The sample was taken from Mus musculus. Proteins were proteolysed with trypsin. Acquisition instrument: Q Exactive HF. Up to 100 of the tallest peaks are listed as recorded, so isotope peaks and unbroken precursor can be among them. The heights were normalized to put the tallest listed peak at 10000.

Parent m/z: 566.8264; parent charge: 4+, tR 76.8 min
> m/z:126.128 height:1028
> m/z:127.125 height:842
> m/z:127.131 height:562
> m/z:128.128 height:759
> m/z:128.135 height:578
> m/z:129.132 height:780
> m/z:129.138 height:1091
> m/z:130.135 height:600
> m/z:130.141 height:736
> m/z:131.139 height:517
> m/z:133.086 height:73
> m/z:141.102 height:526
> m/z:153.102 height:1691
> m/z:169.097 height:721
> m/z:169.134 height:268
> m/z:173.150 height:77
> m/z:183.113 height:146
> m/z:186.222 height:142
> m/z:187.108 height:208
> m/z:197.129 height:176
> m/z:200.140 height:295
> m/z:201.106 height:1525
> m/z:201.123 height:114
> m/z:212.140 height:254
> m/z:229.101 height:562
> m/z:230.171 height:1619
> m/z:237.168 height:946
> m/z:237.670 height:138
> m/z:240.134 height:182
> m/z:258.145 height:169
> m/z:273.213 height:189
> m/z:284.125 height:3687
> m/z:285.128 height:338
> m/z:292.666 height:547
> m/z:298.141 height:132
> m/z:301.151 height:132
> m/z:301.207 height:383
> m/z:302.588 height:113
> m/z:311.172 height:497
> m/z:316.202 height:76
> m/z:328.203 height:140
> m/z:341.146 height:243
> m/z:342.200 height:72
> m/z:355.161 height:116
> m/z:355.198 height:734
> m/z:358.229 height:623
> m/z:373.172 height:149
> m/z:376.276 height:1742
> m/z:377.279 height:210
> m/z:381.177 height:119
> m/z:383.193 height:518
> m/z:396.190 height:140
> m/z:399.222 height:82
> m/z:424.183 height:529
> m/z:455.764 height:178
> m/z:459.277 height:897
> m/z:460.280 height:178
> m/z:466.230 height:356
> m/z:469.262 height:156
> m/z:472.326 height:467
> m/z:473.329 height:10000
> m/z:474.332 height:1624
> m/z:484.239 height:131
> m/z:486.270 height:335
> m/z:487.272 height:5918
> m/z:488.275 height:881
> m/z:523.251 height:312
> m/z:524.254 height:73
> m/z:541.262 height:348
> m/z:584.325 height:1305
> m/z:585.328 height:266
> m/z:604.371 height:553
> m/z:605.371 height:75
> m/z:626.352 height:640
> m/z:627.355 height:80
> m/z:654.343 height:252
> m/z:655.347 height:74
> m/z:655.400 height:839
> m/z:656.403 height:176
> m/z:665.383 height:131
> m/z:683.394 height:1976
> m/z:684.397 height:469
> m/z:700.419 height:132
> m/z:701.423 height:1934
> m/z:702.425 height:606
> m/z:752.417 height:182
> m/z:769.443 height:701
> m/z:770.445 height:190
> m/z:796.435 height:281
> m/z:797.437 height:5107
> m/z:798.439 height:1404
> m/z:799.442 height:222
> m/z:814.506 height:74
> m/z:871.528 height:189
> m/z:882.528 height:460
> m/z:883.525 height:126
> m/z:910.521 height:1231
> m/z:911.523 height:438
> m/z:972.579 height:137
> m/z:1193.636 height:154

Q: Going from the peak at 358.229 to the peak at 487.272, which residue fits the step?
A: A residue mass of 129.043, that of glutamate (E), matches the observed gap of 129.043.

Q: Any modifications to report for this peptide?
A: Yes, modified as follows: a TMT 6/10/11-plex tag on the N-terminus and a TMT 6/10/11-plex tag on K18.

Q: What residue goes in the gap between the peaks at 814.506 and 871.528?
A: The gap amounts to 57.022; the matching residue is glycine (G) at residue mass 57.021.

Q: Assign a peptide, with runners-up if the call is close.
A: [TMT6plex]-AGEPVNIPADVTGLPMPK[TMT6plex] [almost certain, 99%]

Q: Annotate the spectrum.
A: 126.128: reporter, 127.125: reporter, 127.131: reporter, 128.128: reporter, 128.135: reporter, 129.132: reporter, 129.138: reporter, 130.135: reporter, 130.141: reporter, 131.139: reporter, 141.102: internal PA-CO, 169.097: internal PA, 169.134: internal PV-CO, 183.113: internal VT-H2O, 197.129: internal PV, 201.106: internal PM-CO, 201.123: internal VT, 229.101: internal PM, 230.171: intact tag, 237.168: y2^2+, 237.670: y2^2+ isotope, 240.134: internal VTG-H2O, 258.145: internal VTG, 273.213: a1, 284.125: internal GEP, 285.128: internal GEP isotope, 301.207: b1, 311.172: internal PVN, 358.229: b2, 373.172: internal DVTG, 376.276: y1, 377.279: y1 isotope, 383.193: internal GEPV, 459.277: a3, 460.280: a3 isotope, 469.262: b3-H2O, 473.329: y2, 474.332: y2 isotope, 484.239: internal PADVT, 487.272: b3, 488.275: b3 isotope, 541.262: internal PADVTG, 584.325: b4, 585.328: b4 isotope, 604.371: y3, 605.371: y3 isotope, 655.400: a5, 656.403: a5 isotope, 665.383: b5-H2O, 683.394: b5, 684.397: b5 isotope, 701.423: y4, 702.425: y4 isotope, 769.443: a6, 770.445: a6 isotope, 797.437: b6, 798.439: b6 isotope, 799.442: b6 2nd isotope, 814.506: y5, 871.528: y6, 882.528: a7, 883.525: a7 isotope, 910.521: b7, 911.523: b7 isotope, 972.579: y7, 1193.636: b10